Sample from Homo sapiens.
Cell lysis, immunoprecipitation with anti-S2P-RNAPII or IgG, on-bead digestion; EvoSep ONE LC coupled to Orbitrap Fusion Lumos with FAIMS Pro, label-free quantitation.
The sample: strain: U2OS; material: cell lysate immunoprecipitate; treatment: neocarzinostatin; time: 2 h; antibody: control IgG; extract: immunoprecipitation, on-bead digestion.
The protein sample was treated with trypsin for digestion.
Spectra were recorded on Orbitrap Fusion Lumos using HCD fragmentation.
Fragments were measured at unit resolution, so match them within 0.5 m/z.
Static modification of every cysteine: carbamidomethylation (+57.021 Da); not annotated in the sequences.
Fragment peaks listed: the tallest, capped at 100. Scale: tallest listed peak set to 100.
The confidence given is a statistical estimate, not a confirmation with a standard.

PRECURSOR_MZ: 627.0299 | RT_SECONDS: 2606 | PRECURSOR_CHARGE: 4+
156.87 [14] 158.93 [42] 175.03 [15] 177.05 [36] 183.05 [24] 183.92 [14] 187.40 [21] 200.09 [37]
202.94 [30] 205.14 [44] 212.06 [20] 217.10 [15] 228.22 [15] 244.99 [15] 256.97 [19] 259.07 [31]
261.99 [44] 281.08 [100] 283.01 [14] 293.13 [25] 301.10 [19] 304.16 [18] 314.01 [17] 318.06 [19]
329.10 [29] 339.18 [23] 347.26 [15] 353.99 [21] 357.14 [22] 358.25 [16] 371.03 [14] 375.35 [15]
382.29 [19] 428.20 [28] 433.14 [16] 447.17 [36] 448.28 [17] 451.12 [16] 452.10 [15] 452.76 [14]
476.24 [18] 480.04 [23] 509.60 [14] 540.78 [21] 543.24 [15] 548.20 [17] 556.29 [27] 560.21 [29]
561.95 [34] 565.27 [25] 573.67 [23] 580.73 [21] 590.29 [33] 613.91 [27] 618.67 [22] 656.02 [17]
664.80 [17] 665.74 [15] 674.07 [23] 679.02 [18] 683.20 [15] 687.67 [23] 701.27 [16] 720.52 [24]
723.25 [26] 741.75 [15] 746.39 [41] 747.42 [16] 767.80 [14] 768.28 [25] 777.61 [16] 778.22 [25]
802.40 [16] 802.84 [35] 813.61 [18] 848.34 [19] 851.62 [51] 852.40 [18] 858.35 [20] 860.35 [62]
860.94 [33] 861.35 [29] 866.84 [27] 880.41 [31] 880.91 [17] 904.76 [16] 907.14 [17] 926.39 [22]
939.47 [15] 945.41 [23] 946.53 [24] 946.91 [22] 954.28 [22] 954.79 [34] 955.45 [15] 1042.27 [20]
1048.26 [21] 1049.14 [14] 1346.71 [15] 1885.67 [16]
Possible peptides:
- KVEAKKEESEESDDDMGFGLFD, probability 99%
Modifications: none; Molecular formula: C106H161N25O43S; Precursor mass error: +0.2 ppm; Bond coverage: 11 of 21; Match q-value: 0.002; Organism: Homo sapiens; Measured neutral mass: 2504.090 Da; Order not fixed by the main ion series: K1-V2, K6-E7, E8-D14, G19-L20, F21-D22
Fragment annotation: 200.09 [a2] | 228.22 [b2] | 281.08 [y2] | 329.10 [a3] | 339.18 [b3-H2O] | 357.14 [b3] | 428.20 [b4] | 433.14 [y4-H2O] | 451.12 [y4] | 556.29 [b5] | 679.02 [b12-H2O++] | 768.28 [y7-H2O] | 802.84 [b14++] | 813.61 [b7] | 851.62 [b15-H2O++] | 860.35 [b15++] | 926.39 [b16++] | 945.41 [b17-H2O++] | 954.79 [b17++]